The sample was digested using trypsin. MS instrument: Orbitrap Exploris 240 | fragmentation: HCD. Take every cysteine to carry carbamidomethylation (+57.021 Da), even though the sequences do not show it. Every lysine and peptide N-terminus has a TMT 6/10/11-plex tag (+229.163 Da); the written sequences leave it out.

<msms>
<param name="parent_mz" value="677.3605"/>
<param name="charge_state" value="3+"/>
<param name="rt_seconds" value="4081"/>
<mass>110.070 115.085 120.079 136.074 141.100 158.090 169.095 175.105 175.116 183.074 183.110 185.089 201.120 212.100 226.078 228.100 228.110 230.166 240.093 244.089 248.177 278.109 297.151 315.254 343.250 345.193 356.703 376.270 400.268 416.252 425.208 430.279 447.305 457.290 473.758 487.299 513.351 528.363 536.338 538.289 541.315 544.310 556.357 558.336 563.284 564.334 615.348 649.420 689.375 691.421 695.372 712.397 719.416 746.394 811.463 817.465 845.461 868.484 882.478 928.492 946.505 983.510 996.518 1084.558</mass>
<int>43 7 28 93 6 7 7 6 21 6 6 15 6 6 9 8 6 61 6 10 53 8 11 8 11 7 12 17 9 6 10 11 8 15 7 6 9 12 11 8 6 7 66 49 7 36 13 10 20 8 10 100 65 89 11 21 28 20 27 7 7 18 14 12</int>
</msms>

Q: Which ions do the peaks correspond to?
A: 175.12 (y1), 416.25 (y3), 544.31 (y4), 615.35 (y5), 712.40 (y6), 356.70 (y6(2+)), 811.46 (y7), 868.48 (y8), 983.51 (y9), 1084.56 (y10), 343.25 (b1), 430.28 (b2), 558.34 (b3), 689.38 (b4), 746.39 (b5), 845.46 (b6), 946.51 (b7), 158.09 (y1-17), 695.37 (y6-17), 541.32 (b3-17), 928.49 (b7-18), 315.25 (a1), 817.47 (a6), 297.15 (int PAQ), 425.21 (int PAQQ), 538.29 (int PAQQL), 230.17 (intact tag)

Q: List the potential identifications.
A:
- LSQMGVTTDGVPAQQLR (prob. 99%)

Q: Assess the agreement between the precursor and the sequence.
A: The deviation from the calculated m/z of 677.3682 is -11.4 ppm.

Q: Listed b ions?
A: b1, b2, b3, b4, b5, b6 and b7.